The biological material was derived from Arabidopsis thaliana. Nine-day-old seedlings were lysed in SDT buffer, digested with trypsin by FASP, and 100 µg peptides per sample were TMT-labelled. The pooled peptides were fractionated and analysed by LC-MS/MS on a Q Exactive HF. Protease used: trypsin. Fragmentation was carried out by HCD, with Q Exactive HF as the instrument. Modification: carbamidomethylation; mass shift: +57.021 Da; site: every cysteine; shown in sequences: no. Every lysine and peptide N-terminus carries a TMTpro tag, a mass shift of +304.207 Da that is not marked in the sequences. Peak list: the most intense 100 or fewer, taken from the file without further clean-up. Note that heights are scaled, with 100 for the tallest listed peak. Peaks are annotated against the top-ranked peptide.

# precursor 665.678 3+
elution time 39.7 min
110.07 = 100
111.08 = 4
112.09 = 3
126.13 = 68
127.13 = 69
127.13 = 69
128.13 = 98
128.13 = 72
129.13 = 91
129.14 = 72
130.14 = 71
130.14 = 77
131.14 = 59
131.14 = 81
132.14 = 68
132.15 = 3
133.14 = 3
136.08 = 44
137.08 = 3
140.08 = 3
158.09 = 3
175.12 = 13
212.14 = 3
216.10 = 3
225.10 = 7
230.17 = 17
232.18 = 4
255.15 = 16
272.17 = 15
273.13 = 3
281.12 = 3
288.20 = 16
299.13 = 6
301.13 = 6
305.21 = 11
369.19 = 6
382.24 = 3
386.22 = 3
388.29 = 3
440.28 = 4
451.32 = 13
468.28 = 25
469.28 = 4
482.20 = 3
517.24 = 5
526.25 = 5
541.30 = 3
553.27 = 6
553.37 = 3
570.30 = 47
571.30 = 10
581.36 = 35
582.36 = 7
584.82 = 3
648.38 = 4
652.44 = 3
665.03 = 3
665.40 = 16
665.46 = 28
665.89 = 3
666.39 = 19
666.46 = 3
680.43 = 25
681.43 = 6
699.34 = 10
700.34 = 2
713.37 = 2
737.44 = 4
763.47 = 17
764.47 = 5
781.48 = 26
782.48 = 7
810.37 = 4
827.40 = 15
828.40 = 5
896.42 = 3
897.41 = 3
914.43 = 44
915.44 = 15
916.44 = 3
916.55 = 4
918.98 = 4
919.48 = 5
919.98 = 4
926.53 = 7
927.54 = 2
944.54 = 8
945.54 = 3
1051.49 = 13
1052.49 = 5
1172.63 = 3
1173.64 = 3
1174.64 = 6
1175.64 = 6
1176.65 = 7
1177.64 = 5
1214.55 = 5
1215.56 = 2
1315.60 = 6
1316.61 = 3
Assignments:
- 175.12: y1
- 272.17: y2
- 386.22: y3
- 570.30: y5
- 699.34: y6
- 827.40: y7
- 914.43: y8
- 1051.49: y9
- 526.25: y9^2
- 1214.55: y10
- 1315.60: y11
- 468.28: b1
- 581.36: b2
- 680.43: b3
- 781.48: b4
- 944.54: b5
- 541.30: b6^2
- 584.82: b7^2
- 713.37: b9^2
- 158.09: y1-NH3
- 255.15: y2-NH3
- 369.19: y3-NH3
- 553.27: y5-NH3
- 810.37: y7-NH3
- 896.42: y8-H2O
- 897.41: y8-NH3
- 517.24: y9-H2O^2
- 763.47: b4-H2O
- 926.53: b5-H2O
- 440.28: a1
- 553.37: a2
- 652.44: a3
- 916.55: a5
- 216.10: int SQ
- 225.10: int HS
- 273.13: int YH-CO
- 281.12: int PSN-H2O
- 299.13: int PSN
- 301.13: int YH
- 482.20: int HSQE
- 110.07: H immonium
- 112.09: R-NH3 immonium
- 136.08: Y immonium
- 305.21: intact tag
- 126.13: reporter
- 127.13: reporter
- 127.13: reporter
- 128.13: reporter
- 128.13: reporter
- 129.13: reporter
- 129.14: reporter
- 130.14: reporter
- 130.14: reporter
- 131.14: reporter
- 131.14: reporter
- 132.14: reporter
- 132.15: reporter
- 133.14: reporter
- 111.08: H immonium M+1
- 137.08: Y immonium M+1
- 469.28: b1 M+1
- 571.30: y5 M+1
- 582.36: b2 M+1
- 681.43: b3 M+1
- 700.34: y6 M+1
- 764.47: b4-H2O M+1
- 782.48: b4 M+1
- 828.40: y7 M+1
- 915.44: y8 M+1
- 916.44: y8 M+2
- 927.54: b5-H2O M+1
- 945.54: b5 M+1
- 1052.49: y9 M+1
- 1215.56: y10 M+1
- 1316.61: y11 M+1
ID: YLVTYHSQEPSNPR (99%)
Mods: only the fixed ones | Formula: C83[13C]7H136N22[15N]2O27 | Theoretical neutral mass: 1994.0182 Da | Share of listed intensity explained: 90% | Backbone bonds with an ion: 12 of 13 | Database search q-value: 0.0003 | Observed mass: 1994.012 Da | Residues whose order the peaks leave open: P10-S11